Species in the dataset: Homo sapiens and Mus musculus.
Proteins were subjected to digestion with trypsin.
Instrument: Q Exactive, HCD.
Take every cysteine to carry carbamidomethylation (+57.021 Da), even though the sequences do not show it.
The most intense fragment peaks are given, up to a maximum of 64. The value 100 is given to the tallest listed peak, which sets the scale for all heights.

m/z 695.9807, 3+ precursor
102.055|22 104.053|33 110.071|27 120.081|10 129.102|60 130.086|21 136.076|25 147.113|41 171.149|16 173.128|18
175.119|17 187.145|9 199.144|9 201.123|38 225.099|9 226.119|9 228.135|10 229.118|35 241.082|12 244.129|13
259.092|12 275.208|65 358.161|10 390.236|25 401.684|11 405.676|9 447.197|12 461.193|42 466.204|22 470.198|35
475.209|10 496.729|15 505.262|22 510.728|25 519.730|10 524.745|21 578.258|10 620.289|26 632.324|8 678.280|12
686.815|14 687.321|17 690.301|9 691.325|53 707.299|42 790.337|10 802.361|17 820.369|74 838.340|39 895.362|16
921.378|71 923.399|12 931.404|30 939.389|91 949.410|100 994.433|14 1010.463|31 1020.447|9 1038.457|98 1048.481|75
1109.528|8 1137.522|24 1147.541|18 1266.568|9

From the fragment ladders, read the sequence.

Precursor m/z = 695.9807, charge = 3+, neutral mass = 2084.920 Da.

y-ion ladder, read starting at the C-terminus, from H2O plus a proton (19.018):
y1 147.113: +128.095 = K
y2 275.208: +128.095 = K
y3 390.236: +115.028 = D
y4 505.262: +115.026 = D
y5 620.289: +115.027 = D
y6 691.325: +71.036 = A
y7 820.369: +129.044 = E
y8 949.410: +129.041 = E
y9 1048.481: +99.071 = V
y10 1147.541: +99.060 = V
End of the y ladder to MH+: 938.39 = an unresolved gap

Stepping through the b ions from the N-terminus, beginning from a proton (1.007):
b ion 578.258: +577.251 = an unresolved gap
b ion 707.299: +129.041 = E
b ion 838.340: +131.041 = M
b ion 939.389: +101.049 = T
b ion 1038.457: +99.068 = V
b ion 1137.522: +99.065 = V
b ion 1266.568: +129.046 = E

Putting the steps together: {577.251}EMTVVEEADDDKK. This is not a full sequence.

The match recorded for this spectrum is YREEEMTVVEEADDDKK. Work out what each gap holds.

- YREE: calculated 577.250, observed 577.251
The whole peptide comes to 2084.921 Da, against 2084.920 measured.

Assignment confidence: 99%
Fragment ions: 102.055 E immonium, 104.053 M immonium, 129.102 y1-18, 130.086 y1-17, 136.076 Y immonium, 147.113 y1, 171.149 internal-VV-28, 173.128 internal-TV-28, 199.144 internal-VV, 201.123 internal-TV, 229.118 internal-VE, 241.082 internal-EE-18, 244.129 y4-18^2+, 259.092 internal-EE, 275.208 y2, 358.161 internal-VEE, 390.236 y3, 401.684 y7-18^2+, 461.193 b7-18^2+, 466.204 y8-18^2+, 470.198 b7^2+, 475.209 y8^2+, 505.262 y4, 510.728 b8-18^2+, 519.730 b8^2+, 524.745 y9^2+, 578.258 b4, 620.289 y5, 690.301 precursor-17^3+, 691.325 y6, 707.299 b5, 802.361 y7-18, 820.369 y7, 838.340 b6, 921.378 b7-18, 931.404 y8-18, 939.389 b7, 949.410 y8, 1010.463 a8, 1020.447 b8-18, 1038.457 b8, 1048.481 y9, 1109.528 a9, 1137.522 b9, 1147.541 y10, 1266.568 b10